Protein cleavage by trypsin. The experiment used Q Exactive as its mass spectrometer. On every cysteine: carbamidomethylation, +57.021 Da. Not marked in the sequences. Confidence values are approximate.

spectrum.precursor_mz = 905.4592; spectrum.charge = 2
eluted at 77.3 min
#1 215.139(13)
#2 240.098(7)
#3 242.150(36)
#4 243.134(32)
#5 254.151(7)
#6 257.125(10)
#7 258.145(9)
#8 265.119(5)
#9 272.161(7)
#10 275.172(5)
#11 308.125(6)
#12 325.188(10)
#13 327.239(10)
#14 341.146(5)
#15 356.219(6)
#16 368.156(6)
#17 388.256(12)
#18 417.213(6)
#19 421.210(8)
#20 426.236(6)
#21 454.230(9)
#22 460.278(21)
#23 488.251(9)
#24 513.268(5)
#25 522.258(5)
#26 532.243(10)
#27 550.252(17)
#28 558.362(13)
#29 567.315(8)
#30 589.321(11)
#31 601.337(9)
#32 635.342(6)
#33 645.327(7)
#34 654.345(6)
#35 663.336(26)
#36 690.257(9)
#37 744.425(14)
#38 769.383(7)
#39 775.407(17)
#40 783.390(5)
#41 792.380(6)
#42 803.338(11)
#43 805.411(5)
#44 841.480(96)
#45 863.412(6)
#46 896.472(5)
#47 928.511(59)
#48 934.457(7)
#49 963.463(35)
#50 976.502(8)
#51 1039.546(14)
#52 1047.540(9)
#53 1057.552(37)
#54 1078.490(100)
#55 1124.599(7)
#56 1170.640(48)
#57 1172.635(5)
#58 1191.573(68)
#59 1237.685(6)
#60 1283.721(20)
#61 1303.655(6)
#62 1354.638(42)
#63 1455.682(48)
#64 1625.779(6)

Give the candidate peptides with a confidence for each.
ALGLTYLN(deam)GMWEALEK
Match confidence: confident
Runners-up: none

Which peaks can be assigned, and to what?
- 460.28: y4
- 589.32: y5
- 775.41: y6
- 963.46: y8
- 1078.49: y9
- 1191.57: y10
- 1354.64: y11
- 1455.68: y12
- 1625.78: y14
- 242.15: b3
- 258.15: y2-18
- 601.34: b6-18
- 254.15: internal GLT-18
- 272.16: internal GLT

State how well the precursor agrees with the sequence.
Expected m/z 905.4582; deviation +1.1 ppm.

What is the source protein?
Mannonate dehydratase (uxuA, A0A0B7H3E3, Treponema phagedenis), residues 338 to 353.

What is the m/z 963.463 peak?
That peak, m/z 963.463, is y8: the last 8 residues (GMWEALEK), charge 1+.

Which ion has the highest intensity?
The peak at m/z 1078.490 is assigned to y9, which represents the last 9 residues (NGMWEALEK), charge 1+.